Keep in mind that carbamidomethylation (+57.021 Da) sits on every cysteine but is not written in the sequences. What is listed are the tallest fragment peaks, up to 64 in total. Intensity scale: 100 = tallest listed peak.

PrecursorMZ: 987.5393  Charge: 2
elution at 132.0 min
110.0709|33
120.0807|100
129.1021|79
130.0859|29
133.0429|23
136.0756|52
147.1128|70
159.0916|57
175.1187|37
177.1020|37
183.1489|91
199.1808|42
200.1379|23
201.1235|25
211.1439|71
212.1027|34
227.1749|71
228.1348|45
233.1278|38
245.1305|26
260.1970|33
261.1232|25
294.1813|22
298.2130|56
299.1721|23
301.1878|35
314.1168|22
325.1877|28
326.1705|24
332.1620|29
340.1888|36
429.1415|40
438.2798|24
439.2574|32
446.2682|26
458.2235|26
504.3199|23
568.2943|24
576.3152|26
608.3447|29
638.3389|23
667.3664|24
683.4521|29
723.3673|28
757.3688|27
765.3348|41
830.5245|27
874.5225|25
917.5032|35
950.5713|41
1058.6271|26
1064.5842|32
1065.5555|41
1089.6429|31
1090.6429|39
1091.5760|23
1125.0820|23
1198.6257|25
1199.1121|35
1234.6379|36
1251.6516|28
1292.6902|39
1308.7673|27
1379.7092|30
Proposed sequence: LLALGQGAWDLIDSQVFK (0.90)
Modified residues: none | Calculated mass: 1973.0622 Da | Precursor mass error: +0.9 ppm | Bonds covered: 6 of 17 | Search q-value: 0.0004 | Protein match: Negative elongation factor B (Nelfb, Q8C4Y3) | Taxon: Mus musculus | Neutral mass: 1973.064 Da
Matched peaks: 120.0807 (imm. F) | 129.1021 (y1-H2O) | 227.1749 (b2) | 147.1128 (y1) | 159.0916 (imm. W) | 298.2130 (b3) | 199.1808 (a2) | 130.0859 (y1-NH3) | 608.3447 (y5) | 723.3673 (y6) | 299.1721 (internal-LGQ) | 294.1813 (y2)

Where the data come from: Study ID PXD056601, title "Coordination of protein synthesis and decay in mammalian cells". Organism: Mus musculus. FASP digestion (TCEP reduction, iodoacetamide alkylation, trypsin/LysC), C18 StageTip desalting; nanoLC on 50 cm C18 column, 150 min gradient, Orbitrap Exploris 480, data-dependent HCD acquisition, label-free quantification. Enzyme used for proteolysis: trypsin. The mass spectrometer used was Orbitrap Exploris 480, with HCD as the fragmentation method.